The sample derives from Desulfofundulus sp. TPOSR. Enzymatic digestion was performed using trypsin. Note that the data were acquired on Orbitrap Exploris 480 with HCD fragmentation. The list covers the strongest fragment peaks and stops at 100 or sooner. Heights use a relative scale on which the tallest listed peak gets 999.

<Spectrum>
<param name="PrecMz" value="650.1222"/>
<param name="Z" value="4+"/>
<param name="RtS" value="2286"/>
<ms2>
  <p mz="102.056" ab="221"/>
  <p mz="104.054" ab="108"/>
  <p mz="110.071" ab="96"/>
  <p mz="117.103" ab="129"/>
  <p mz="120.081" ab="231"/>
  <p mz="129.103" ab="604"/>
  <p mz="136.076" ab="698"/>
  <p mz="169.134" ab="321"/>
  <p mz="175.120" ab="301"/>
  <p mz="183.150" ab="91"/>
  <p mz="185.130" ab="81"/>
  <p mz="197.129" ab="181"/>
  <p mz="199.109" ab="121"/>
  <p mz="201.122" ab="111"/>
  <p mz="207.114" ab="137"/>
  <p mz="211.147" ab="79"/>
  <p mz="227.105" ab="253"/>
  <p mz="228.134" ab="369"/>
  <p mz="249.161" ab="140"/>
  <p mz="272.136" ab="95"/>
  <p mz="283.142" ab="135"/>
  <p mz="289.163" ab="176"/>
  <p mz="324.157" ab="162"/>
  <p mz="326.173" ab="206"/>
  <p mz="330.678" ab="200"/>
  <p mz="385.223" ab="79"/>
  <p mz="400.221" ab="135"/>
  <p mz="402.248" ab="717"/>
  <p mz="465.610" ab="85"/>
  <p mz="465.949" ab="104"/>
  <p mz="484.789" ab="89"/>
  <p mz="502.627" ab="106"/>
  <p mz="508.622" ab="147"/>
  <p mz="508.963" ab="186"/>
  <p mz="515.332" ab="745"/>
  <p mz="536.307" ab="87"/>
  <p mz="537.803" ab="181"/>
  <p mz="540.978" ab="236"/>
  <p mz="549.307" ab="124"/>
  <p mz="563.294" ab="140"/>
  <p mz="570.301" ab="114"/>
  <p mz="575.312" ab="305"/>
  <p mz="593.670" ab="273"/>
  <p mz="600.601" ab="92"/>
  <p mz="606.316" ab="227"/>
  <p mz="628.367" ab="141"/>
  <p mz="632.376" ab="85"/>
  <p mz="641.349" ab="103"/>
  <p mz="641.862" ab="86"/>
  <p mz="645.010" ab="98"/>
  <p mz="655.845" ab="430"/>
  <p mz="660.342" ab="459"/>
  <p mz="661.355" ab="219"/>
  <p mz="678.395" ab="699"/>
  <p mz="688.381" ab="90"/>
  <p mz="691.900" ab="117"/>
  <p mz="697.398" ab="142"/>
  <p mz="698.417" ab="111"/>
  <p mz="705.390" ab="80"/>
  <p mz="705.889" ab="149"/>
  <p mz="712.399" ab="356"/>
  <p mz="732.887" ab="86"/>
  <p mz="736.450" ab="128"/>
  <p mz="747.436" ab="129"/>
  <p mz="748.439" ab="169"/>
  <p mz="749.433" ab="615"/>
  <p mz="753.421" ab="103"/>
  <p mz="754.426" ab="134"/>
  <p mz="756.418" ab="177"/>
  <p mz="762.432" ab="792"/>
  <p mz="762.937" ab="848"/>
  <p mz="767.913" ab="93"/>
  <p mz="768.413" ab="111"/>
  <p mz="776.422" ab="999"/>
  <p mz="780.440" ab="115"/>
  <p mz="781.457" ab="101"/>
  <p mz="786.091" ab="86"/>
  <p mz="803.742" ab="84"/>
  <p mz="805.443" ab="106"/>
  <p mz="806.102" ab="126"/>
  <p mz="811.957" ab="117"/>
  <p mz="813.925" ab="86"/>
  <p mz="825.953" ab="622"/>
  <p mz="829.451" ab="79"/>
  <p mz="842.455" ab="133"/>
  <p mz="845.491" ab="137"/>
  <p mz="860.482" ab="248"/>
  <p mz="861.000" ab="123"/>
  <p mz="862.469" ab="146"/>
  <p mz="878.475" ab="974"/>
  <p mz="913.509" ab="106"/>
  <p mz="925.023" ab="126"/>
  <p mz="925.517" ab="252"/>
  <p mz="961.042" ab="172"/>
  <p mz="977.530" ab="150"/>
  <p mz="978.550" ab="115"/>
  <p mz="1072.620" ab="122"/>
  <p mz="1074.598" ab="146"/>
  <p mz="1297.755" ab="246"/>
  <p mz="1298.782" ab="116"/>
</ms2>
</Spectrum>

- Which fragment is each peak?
  102.056	imm(E)
136.076	imm(Y)
175.120	y1
228.134	b2
272.136	y2-NH3
289.163	y2
324.157	int(PEP)
326.173	int(EPV)
385.223	y3-NH3
402.248	y3
465.610	b12 3+
465.949	b12 3+ 13C
508.622	b13 3+
515.332	y4
536.307	b9 2+
537.803	y9 2+
540.978	b14 3+
570.301	b5
678.395	y5
749.433	y6
753.421	b13-H2O 2+
762.432	b13 2+
762.937	b13 2+ 13C
780.440	b7
878.475	y7
925.023	b16 2+
925.517	b16 2+ 13C
1074.598	y9
1297.755	b11

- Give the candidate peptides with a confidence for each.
  VQEGRPIKYLLPEPVEAYILNR (0.99)

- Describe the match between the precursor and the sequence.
  The theoretical value, m/z 650.1167, yields a relative error of +8.5 ppm.